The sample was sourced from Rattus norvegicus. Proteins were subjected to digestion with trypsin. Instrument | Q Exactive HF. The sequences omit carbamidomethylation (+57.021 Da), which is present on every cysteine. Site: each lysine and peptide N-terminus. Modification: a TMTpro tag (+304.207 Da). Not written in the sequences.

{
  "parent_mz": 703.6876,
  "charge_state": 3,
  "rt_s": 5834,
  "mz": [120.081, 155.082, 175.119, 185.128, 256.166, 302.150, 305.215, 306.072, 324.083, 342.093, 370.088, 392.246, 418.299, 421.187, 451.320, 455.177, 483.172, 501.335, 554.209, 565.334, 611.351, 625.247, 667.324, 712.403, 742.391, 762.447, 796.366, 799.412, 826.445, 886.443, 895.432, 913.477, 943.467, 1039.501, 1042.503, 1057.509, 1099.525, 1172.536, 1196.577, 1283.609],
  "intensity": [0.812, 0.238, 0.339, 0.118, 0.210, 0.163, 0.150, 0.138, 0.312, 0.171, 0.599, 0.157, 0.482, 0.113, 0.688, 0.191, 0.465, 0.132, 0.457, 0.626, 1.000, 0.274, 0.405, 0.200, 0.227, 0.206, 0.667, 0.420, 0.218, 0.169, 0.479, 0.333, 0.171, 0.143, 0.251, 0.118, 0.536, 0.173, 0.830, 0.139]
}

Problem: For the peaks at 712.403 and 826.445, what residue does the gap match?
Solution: The residue mass of asparagine (N) is 114.043, which matches the gap of 114.042.

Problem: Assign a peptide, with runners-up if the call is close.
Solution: LM[Oxidation]FNSPGFVEFVMDR, probability 99%

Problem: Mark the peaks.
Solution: 120.081 -> Imm-F, 155.082 -> int. PG, 175.119 -> y1, 302.150 -> int. PGF, 305.215 -> whole tag, 418.299 -> b1, 421.187 -> y3, 501.335 -> b2-CH4SO, 565.334 -> b2, 667.324 -> y5, 712.403 -> b3, 762.447 -> b4-CH4SO, 796.366 -> y6, 826.445 -> b4, 895.432 -> y7, 913.477 -> b5, 1042.503 -> y8, 1099.525 -> y9, 1196.577 -> y10, 1283.609 -> y11

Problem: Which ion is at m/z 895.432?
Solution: The signal at m/z 895.432 is annotated y7: the last 7 residues (VEFVMDR), charge 1+.

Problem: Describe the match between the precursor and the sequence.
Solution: The theoretical m/z is 703.6871, which gives an error of +0.7 ppm.